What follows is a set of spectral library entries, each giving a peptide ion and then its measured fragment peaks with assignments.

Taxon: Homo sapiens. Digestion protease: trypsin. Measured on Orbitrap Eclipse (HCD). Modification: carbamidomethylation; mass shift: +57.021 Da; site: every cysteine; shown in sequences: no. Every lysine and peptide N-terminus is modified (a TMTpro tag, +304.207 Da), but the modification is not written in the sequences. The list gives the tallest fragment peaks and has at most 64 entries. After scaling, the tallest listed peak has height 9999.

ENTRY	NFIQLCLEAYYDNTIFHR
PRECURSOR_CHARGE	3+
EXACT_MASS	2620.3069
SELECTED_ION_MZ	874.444
# m/z | relative abundance | assignment
110.071 | 1892 | imm. H
120.081 | 1589 | imm. F
136.075 | 2251 | imm. Y
154.150 | 500 | 
169.097 | 564 | 
175.119 | 2467 | y(1)
181.559 | 2751 | 
181.566 | 515 | 
185.092 | 506 | 
195.112 | 768 | 
197.128 | 1184 | 
216.098 | 488 | int NT
230.170 | 597 | 
243.134 | 674 | int LE
246.127 | 1282 | int LC-CO
252.145 | 785 | 
274.122 | 1196 | int LC
285.134 | 949 | int FH
295.151 | 662 | y(2)-NH3
305.214 | 681 | tag ion
311.171 | 818 | 
312.177 | 1067 | y(2)
331.179 | 4377 | 
340.209 | 1193 | 
355.180 | 2993 | 
395.192 | 560 | 
403.164 | 841 | int CLE
404.238 | 818 | 
419.257 | 2932 | b(1)
442.219 | 806 | y(3)-NH3
447.289 | 831 | 
451.320 | 830 | 
459.246 | 1477 | y(3)
460.780 | 533 | 
538.331 | 1501 | a(2)
548.374 | 900 | 
565.366 | 568 | 
566.292 | 2300 | 
566.326 | 9999 | b(2)
572.330 | 632 | y(4)
615.826 | 710 | 
636.404 | 640 | 
643.410 | 579 | 
651.415 | 1114 | a(3)
673.378 | 504 | y(5)
679.410 | 6991 | b(3)
737.396 | 617 | 
770.396 | 825 | y(6)-NH3
779.473 | 594 | a(4)
787.420 | 3171 | y(6)
807.469 | 7568 | b(4)
902.447 | 1512 | y(7)
920.552 | 2431 | b(5)
947.530 | 987 | 
989.573 | 1235 | 
1034.562 | 825 | 
1065.510 | 1961 | y(8)
1080.581 | 854 | b(6)
1228.573 | 1771 | y(9)
1299.610 | 1444 | y(10)
1300.613 | 1568 | y(10)+i
1428.653 | 625 | y(11)
1429.653 | 1291 | 
1542.736 | 530 | 
Reliability: very high